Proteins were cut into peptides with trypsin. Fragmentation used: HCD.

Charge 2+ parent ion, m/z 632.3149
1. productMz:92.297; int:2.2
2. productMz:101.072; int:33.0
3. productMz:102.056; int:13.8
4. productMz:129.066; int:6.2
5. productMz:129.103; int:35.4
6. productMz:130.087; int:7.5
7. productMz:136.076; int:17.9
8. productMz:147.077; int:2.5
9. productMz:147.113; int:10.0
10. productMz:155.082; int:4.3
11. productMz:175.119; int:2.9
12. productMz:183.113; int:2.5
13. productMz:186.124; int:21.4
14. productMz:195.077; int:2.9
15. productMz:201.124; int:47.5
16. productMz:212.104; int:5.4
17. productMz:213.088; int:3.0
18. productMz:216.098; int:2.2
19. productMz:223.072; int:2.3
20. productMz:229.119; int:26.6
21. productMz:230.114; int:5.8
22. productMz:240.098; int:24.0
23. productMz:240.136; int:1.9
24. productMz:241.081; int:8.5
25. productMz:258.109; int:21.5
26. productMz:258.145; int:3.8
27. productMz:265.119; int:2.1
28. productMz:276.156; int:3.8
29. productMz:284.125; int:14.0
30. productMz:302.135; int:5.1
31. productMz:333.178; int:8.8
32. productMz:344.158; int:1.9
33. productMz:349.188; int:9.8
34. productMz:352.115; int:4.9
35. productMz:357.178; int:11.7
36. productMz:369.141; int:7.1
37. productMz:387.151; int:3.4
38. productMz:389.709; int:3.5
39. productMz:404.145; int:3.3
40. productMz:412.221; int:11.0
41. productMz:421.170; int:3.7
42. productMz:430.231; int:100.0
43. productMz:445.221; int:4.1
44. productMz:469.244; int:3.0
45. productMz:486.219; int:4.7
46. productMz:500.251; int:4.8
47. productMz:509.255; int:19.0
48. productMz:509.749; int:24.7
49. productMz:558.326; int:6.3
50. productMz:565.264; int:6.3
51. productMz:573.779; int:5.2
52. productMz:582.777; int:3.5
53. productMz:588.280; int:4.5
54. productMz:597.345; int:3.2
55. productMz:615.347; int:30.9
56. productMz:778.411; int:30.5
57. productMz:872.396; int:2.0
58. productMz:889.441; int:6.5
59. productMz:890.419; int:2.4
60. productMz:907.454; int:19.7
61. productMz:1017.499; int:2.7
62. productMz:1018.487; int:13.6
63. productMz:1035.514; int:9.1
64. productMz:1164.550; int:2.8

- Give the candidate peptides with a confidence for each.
  VEQEYGKPGEK (0.99)

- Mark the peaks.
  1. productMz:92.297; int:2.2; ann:?
2. productMz:101.072; int:33.0; ann:imm Q
3. productMz:102.056; int:13.8; ann:imm E
4. productMz:129.066; int:6.2; ann:?
5. productMz:129.103; int:35.4; ann:y1-H2O+
6. productMz:130.087; int:7.5; ann:y1-NH3+
7. productMz:136.076; int:17.9; ann:imm Y
8. productMz:147.077; int:2.5; ann:?
9. productMz:147.113; int:10.0; ann:y1+
10. productMz:155.082; int:4.3; ann:int PG
11. productMz:175.119; int:2.9; ann:?
12. productMz:183.113; int:2.5; ann:?
13. productMz:186.124; int:21.4; ann:int GK
14. productMz:195.077; int:2.9; ann:?
15. productMz:201.124; int:47.5; ann:a2+
16. productMz:212.104; int:5.4; ann:?
17. productMz:213.088; int:3.0; ann:?
18. productMz:216.098; int:2.2; ann:?
19. productMz:223.072; int:2.3; ann:?
20. productMz:229.119; int:26.6; ann:b2+
21. productMz:230.114; int:5.8; ann:int EQ-CO
22. productMz:240.098; int:24.0; ann:int EQ-H2O
23. productMz:240.136; int:1.9; ann:?
24. productMz:241.081; int:8.5; ann:?
25. productMz:258.109; int:21.5; ann:int EQ
26. productMz:258.145; int:3.8; ann:y2-H2O+
27. productMz:265.119; int:2.1; ann:?
28. productMz:276.156; int:3.8; ann:y2+
29. productMz:284.125; int:14.0; ann:int PGE
30. productMz:302.135; int:5.1; ann:?
31. productMz:333.178; int:8.8; ann:y3+
32. productMz:344.158; int:1.9; ann:?
33. productMz:349.188; int:9.8; ann:int YGK
34. productMz:352.115; int:4.9; ann:?
35. productMz:357.178; int:11.7; ann:b3+
36. productMz:369.141; int:7.1; ann:int EQE-H2O
37. productMz:387.151; int:3.4; ann:int EQE
38. productMz:389.709; int:3.5; ann:y7++
39. productMz:404.145; int:3.3; ann:?
40. productMz:412.221; int:11.0; ann:y4-H2O+
41. productMz:421.170; int:3.7; ann:int QEY
42. productMz:430.231; int:100.0; ann:y4+
43. productMz:445.221; int:4.1; ann:y8-H2O++
44. productMz:469.244; int:3.0; ann:?
45. productMz:486.219; int:4.7; ann:b4+
46. productMz:500.251; int:4.8; ann:?
47. productMz:509.255; int:19.0; ann:y9-H2O++
48. productMz:509.749; int:24.7; ann:y9-NH3++
49. productMz:558.326; int:6.3; ann:y5+
50. productMz:565.264; int:6.3; ann:?
51. productMz:573.779; int:5.2; ann:y10-H2O++
52. productMz:582.777; int:3.5; ann:y10++
53. productMz:588.280; int:4.5; ann:?
54. productMz:597.345; int:3.2; ann:?
55. productMz:615.347; int:30.9; ann:y6+
56. productMz:778.411; int:30.5; ann:y7+
57. productMz:872.396; int:2.0; ann:?
58. productMz:889.441; int:6.5; ann:y8-H2O+
59. productMz:890.419; int:2.4; ann:?
60. productMz:907.454; int:19.7; ann:y8+
61. productMz:1017.499; int:2.7; ann:y9-H2O+
62. productMz:1018.487; int:13.6; ann:y9-NH3+
63. productMz:1035.514; int:9.1; ann:y9+
64. productMz:1164.550; int:2.8; ann:y10+

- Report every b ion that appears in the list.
  b2, b3 and b4.

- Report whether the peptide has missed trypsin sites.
  None present.